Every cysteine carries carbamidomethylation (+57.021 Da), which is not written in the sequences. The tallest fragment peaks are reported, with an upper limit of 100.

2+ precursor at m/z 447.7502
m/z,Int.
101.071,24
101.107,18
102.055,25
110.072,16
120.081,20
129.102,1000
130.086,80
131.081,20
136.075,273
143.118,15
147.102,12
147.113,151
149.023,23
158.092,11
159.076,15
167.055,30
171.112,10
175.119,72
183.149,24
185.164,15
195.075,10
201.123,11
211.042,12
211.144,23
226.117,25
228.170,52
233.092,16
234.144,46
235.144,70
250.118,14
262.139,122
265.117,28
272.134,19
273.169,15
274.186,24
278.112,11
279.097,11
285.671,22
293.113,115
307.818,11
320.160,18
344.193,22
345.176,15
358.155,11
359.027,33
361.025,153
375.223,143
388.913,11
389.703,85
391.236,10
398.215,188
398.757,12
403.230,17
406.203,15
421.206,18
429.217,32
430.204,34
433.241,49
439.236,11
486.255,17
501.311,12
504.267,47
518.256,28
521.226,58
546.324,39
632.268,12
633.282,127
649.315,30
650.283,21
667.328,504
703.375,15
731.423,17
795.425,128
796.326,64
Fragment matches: y1 = 147.113, y2 = 262.139, y3 = 375.223, y4 = 504.267, y5 = 667.328, y6 = 795.425, y6^2 = 398.215, b2 = 228.170, b3 = 391.236, y1-H2O = 129.102, y1-NH3 = 130.086, y4-H2O = 486.255, y5-H2O = 649.315, y6-NH3^2 = 389.703, b2-NH3 = 211.144, precursor-NH3^2 = 439.236, internal YE-CO = 265.117, internal YE = 293.113, internal KYE = 421.206, internal YELD = 521.226, immonium K = 101.107, immonium E = 102.055, immonium Y = 136.075
ID: VKYELDK
Confidence: 0.99
Calculated mass: 893.4858 Da | Error: +0.0 ppm | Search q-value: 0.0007 | Measured neutral mass: 893.486 Da | Residues the ladder does not order: none

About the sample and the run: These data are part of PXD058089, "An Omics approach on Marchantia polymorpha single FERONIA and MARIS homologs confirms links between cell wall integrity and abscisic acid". Source species: Marchantia polymorpha. The protease used was trypsin. Data were collected with HCD fragmentation on Q Exactive Plus.